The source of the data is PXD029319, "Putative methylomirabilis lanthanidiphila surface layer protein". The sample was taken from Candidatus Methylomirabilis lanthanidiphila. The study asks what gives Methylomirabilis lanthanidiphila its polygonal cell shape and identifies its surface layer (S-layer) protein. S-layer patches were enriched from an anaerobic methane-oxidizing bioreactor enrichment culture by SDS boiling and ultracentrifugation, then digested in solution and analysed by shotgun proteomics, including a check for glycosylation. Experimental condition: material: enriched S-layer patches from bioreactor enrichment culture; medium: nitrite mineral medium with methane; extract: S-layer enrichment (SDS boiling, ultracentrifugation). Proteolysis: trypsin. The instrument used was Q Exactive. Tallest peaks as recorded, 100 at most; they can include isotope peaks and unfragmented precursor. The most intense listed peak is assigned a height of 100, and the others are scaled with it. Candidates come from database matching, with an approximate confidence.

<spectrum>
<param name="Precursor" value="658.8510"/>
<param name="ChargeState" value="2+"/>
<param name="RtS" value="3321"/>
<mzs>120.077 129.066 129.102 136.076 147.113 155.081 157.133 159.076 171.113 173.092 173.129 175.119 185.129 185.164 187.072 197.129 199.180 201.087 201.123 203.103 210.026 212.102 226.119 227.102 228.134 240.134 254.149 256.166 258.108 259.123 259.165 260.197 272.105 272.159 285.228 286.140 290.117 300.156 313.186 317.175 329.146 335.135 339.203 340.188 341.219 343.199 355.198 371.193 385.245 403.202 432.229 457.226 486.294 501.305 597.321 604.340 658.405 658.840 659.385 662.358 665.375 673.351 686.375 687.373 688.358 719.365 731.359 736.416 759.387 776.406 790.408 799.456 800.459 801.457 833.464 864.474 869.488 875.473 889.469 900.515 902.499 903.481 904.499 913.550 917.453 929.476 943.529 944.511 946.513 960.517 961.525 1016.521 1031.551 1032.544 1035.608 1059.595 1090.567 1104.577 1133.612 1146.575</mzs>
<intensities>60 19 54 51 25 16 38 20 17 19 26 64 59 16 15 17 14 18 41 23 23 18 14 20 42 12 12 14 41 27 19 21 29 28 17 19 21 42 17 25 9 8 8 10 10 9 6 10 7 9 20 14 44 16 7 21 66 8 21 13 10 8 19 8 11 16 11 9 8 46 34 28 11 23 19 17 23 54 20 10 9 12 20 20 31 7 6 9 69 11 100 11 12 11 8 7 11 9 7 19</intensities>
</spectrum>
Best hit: AGEIAVNWTSLR [99%]
Mods: none | Elemental formula: C58H93N17O18 | Calculated monoisotopic mass: 1315.6884 Da | Mass error: -0.8 ppm | Explained intensity: 16% | Bond coverage: 7 of 11
Peak labels: 129.066 [b2] | 175.119 [y1] | 258.108 [b3] | 343.199 [a4] | 371.193 [b4] | 662.358 [y5] | 759.387 [y6-NH3] | 776.406 [y6] | 875.473 [y7] | 929.476 [y8-NH3] | 946.513 [y8] | 1059.595 [y9]